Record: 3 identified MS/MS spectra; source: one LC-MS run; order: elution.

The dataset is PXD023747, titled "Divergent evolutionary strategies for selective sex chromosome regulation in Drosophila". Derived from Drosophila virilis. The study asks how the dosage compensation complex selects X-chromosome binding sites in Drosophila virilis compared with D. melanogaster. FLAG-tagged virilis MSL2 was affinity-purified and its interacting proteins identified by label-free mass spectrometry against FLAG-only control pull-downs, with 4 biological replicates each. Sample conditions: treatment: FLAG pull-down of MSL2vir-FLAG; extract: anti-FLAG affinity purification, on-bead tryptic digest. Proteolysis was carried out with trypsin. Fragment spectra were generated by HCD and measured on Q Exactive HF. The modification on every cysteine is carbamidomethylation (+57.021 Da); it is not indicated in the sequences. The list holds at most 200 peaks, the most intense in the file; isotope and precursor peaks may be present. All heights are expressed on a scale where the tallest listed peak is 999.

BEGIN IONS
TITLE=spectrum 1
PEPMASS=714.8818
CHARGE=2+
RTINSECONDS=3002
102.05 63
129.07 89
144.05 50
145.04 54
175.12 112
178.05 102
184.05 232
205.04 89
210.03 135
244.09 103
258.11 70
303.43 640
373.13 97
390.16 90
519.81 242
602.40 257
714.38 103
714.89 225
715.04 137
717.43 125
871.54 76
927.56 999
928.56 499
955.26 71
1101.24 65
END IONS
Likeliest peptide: AGEDQPLDLSVKR isolated at M+1
Probability: 0.99
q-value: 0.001
Assigned peaks: 102.05 is immonium E; 129.07 is b(2); 175.12 is y(1); 244.09 is DQ internal; 258.11 is b(3); 373.13 is b(4); 519.81 is y(9)-NH3++; 602.40 is y(5); 714.38 is precursor++; 714.89 is precursor++ iso1; 717.43 is y(6); 927.56 is y(8); 928.56 is y(8) iso1

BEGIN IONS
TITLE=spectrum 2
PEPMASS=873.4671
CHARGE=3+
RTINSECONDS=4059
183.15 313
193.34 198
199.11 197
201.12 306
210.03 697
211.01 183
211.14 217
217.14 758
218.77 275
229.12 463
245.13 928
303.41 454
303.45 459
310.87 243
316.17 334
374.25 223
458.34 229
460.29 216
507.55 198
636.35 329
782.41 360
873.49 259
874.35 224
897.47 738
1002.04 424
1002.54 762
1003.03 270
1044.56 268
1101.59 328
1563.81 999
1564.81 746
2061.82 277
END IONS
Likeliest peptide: LMATPTPIAGTPAGFFIQVEDKNAK isolated at M+1
Probability: 0.90
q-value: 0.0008
Assigned peaks: 183.15 is PI-CO internal; 199.11 is TP internal; 201.12 is y(2)-NH3; 211.14 is PI internal; 217.14 is a(2); 229.12 is VE internal; 245.13 is b(2); 316.17 is b(3); 460.29 is y(4); 782.41 is y(14)++; 1002.04 is y(19)++; 1002.54 is y(19)++ iso1; 1044.56 is y(9); 1563.81 is y(14); 1564.81 is y(14) iso1

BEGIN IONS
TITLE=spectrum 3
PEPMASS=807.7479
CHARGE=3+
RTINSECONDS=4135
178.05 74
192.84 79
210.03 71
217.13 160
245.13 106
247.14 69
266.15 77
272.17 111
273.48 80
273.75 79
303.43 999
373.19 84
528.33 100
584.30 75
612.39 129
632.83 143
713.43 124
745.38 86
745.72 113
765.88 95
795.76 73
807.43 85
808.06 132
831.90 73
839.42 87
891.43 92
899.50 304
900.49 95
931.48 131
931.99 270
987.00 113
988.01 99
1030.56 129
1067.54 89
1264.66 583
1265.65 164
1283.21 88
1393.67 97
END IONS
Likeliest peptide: VSPFQALFHEPHMWTGLAVPR isolated at M+1
Probability: 0.90
Runners-up: VSPFQ(+0.98)ALFHEPHMWTGLAVPR, probability 0.10
The 1 Da shift has two readings: isotope or deamidation.
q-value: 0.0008
Assigned peaks for the leading candidate: 217.13 is PF-CO internal; 245.13 is PF internal; 266.15 is b(3)-H2O; 272.17 is y(2); 584.30 is y(10)++; 612.39 is y(6); 632.83 is y(11)++; 713.43 is y(7); 745.38 is y(19)+++; 745.72 is y(19)+++ iso1; 765.88 is y(13)++; 839.42 is y(14)++; 899.50 is y(8); 931.48 is y(16)++; 987.00 is y(17)-NH3++; 1030.56 is y(9); 1264.66 is y(11); 1265.65 is y(11) iso1